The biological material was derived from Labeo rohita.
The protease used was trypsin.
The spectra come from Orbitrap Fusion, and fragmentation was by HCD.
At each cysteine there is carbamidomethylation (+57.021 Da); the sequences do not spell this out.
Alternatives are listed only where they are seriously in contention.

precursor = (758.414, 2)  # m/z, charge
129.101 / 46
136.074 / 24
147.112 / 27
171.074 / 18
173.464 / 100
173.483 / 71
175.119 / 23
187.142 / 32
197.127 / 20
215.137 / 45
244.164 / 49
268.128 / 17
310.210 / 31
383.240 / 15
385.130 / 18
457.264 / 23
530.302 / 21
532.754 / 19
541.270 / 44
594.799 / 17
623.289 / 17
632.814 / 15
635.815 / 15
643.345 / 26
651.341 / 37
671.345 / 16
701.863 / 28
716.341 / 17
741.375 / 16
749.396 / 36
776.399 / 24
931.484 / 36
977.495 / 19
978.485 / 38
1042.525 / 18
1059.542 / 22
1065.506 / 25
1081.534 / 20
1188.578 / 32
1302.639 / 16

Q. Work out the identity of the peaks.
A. y(1) = 147.112 | y(3) = 383.240 | y(4) = 530.302 | y(8) = 931.484 | y(9) = 1059.542 | y(10) = 1188.578 | y(10)^2 = 594.799 | y(11)^2 = 651.341 | y(12)^2 = 701.863 | b(2) = 215.137 | b(4) = 457.264 | b(11)^2 = 635.815 | y(1)-18 = 129.101 | y(9)-17 = 1042.525 | b(2)-18 = 197.127 | b(3)-18 = 310.210 | a(2) = 187.142 | prec-18^2 = 749.396

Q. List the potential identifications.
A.
1. ITLEQTGDKFHVK (prob. 0.99)

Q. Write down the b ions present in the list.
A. b2, b4 and b11.

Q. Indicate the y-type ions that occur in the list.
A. y1, y3, y4, y8, y9, y10, y11 and y12.